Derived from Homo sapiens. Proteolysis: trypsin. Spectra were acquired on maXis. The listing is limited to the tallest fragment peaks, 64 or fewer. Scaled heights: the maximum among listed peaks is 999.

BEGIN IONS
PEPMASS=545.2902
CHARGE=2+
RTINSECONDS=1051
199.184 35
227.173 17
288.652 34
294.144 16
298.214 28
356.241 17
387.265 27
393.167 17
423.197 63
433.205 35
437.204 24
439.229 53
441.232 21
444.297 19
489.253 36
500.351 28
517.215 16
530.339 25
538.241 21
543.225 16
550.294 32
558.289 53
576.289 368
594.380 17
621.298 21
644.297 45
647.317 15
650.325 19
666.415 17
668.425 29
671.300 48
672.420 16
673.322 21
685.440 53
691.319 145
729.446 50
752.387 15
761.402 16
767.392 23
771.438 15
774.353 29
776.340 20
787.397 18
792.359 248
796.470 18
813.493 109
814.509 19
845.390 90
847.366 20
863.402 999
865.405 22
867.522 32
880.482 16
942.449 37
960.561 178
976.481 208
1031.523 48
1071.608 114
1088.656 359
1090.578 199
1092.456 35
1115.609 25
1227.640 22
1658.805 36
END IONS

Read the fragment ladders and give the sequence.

At charge 2+, a precursor m/z of 545.2902 gives a neutral mass of 1088.566 Da.

y fragments, read from the C-terminus, starting with one water and one proton (19.018):
y 439.229: +420.211 = residues left unassigned
y 576.289: +137.060 = H
y 691.319: +115.030 = D
y 792.359: +101.040 = T
y 863.402: +71.043 = A
y 976.481: +113.079 = L/I
Gap between the last y ion and the whole peptide (MH+): 113.09 = L/I

b series | from N-terminus | start H+ (1.007):
b2 227.173: +226.166 = perhaps L/I + L/I
b3 298.214: +71.041 = A
b 752.387: +454.173 = residues left unassigned
Final b -> MH+ less water: 319.18 = a gap that fits R + Y (order open)

Across the two ladders, b 752.387 to the complement of y 439.229: 101.04 = T

Putting the steps together: LLATDHT[gap 319.18]. This is not a full sequence. L is written for L/I.

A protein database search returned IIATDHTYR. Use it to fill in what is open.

319.18 Da is YR, whose residues add up to 319.164.
Whole peptide: calculated 1088.561 Da, measured 1088.566.

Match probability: 99%
Matched peaks:
* 199.18 = a2
* 227.17 = b2
* 288.65 = y4 2+
* 298.21 = b3
* 423.20 = y7-H2O 2+
* 439.23 = y3
* 558.29 = y4-H2O
* 576.29 = y4
* 691.32 = y5
* 752.39 = b7
* 774.35 = y6-H2O
* 792.36 = y6
* 845.39 = y7-H2O
* 863.40 = y7
* 976.48 = y8